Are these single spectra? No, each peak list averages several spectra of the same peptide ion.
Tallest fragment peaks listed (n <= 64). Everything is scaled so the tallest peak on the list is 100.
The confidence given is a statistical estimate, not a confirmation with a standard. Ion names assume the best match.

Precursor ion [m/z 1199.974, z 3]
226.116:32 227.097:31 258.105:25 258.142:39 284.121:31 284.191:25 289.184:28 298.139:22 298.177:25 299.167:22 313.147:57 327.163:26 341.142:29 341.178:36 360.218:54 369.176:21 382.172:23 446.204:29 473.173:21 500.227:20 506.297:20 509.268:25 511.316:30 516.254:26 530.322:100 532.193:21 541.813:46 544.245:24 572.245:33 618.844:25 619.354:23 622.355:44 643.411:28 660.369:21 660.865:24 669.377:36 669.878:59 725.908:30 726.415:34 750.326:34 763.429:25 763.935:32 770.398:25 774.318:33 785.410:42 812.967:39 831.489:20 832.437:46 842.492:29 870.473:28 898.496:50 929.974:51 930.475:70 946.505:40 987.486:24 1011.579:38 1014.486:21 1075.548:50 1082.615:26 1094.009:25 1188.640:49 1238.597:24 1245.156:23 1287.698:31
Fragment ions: 226.12 int PQ | 284.12 int DPA | 284.19 int IGL | 289.18 y3 | 313.15 int PQS | 341.14 int DPQ | 341.18 b3 | 360.22 y4 | 369.18 int GVDP | 446.20 int SC(cam)VV | 473.17 int PQSC(cam) | 506.30 b9 2+ | 509.27 b5 | 530.32 y6 | 541.81 b10 2+ | 572.25 int PQSC(cam)V | 618.84 b12-H2O 2+ | 619.35 b12-H2O 2+ isotope | 622.36 b6 | 643.41 y7 | 669.38 b13-H2O 2+ | 669.88 b13-NH3 2+ | 725.91 b14-H2O 2+ | 726.42 b14-NH3 2+ | 763.43 b15 2+ | 763.94 b15 2+ isotope | 785.41 b7 | 812.97 b16 2+ | 831.49 y9 | 870.47 b17 2+ | 898.50 b8 | 929.97 y18 2+ | 930.48 y18 2+ isotope | 946.51 y10 | 987.49 y19 2+ | 1011.58 b9 | 1075.55 y11 | 1082.62 b10 | 1188.64 y12 | 1287.70 y13
Best hit: KPDPAIYILAATTLGVDPQSC(cam)VVIEDSTIGLAAAK, probability 99%
PTMs: carbamidomethylation on C21; Elemental formula: C160H265N39O52S; Calculated monoisotopic mass: 3596.9012 Da; Matched intensity: 70%; Backbone bonds with an ion: 19 of 34

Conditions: Organism(s): Zea mays. Method used for fragmentation: CID.